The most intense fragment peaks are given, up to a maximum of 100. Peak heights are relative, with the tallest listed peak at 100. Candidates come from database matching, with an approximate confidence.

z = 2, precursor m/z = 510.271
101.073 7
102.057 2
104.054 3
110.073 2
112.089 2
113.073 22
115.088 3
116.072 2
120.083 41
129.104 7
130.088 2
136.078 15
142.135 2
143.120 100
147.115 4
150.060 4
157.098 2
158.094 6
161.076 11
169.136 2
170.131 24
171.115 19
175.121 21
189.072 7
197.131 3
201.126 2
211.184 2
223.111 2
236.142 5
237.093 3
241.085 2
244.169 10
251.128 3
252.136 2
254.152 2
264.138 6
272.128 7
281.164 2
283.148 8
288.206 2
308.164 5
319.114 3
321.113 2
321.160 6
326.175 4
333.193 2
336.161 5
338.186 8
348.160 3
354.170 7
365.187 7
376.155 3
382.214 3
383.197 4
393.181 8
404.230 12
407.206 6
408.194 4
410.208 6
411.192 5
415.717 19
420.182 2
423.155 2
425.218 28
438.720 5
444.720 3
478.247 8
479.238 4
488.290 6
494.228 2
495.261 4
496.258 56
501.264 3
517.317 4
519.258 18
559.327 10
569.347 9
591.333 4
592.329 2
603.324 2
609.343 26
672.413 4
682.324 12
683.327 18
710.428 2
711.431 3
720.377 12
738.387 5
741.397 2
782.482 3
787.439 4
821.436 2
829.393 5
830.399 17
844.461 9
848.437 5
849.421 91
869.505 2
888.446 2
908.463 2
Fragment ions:
y1 +R: 175.121
y2 +Y: 338.186
y3 +S: 425.218
y4 +A: 496.258
y5 +I: 609.343
y6 +E: 738.387
y7 +Q[Ammonia-loss]: 849.421
b2 +GL: 171.115
b4 +Q[Ammonia-loss]E: 411.192
y1-NH3: 158.094
y2-NH3: 321.160
y3-H2O: 407.206
y3-NH3: 408.194
y4-H2O: 478.247
y5-H2O: 591.333
y6-H2O: 720.377
b3-H2O: 264.138
b4-H2O: 393.181
a2: 143.120
a3: 254.152
a4: 383.197
p-H2O++: 501.264
int(Q[Ammonia-loss]E): 241.085
int(LQ[Ammonia-loss]E-H2O): 336.161
int(LQ[Ammonia-loss]E): 354.170
imm. E: 102.057
imm. R-NH3: 112.089
imm. Y: 136.078
Top candidate: GLQ[Ammonia-loss]EIASYR (90%)
Modifications: ammonia loss on Q3
Chemical formula: C45H70N12O15
Theoretical neutral mass: 1018.5084 Da
Bonds covered: 7 of 8
Neutral mass: 1018.527 Da

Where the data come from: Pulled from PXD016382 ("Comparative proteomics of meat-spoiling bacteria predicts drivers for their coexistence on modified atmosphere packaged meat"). Sample details: material: bacterial cells; medium: meat simulation medium; time: exponential growth phase. The digestion used trypsin. Acquisition details: instrument Q Exactive HF-X, fragmentation HCD.